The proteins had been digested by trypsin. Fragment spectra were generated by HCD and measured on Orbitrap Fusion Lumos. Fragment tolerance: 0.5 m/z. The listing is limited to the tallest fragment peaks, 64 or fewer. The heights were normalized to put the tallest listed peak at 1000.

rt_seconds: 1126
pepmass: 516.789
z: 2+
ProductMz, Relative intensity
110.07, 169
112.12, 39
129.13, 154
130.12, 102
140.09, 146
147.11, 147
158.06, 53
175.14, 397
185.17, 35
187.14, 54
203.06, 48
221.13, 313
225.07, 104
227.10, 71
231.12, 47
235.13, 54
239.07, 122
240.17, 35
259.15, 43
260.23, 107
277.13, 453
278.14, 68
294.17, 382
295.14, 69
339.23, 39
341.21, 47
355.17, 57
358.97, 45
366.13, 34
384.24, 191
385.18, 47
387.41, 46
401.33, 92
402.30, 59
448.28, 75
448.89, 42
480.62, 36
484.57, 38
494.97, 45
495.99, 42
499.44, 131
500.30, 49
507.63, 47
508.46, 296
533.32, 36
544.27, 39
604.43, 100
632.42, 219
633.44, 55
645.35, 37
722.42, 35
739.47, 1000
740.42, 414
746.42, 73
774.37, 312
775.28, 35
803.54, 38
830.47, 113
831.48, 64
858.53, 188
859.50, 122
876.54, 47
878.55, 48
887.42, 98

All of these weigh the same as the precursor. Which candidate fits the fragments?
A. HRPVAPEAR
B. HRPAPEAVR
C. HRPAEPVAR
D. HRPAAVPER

D; HRPAAVPER. b and y ion matches: 5 for A, 5 for B, 5 for C and 9 for D.

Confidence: almost certain
Marked peaks: 739.47: y7, 277.13: b2-NH3 or y5-H2O 2+, 740.42: y7 13C, 175.14: y1, 294.17: b2, 632.42: b6, 384.24: y3-NH3, 858.53: b8, 859.50: b8 13C, 830.47: a8, 604.43: a6, 401.33: y3, 448.28: y8 2+, 633.44: b6 13C, 158.06: y1-NH3, 878.55: y8-NH3, 385.18: y3-NH3 13C, 533.32: b5, 722.42: y7-NH3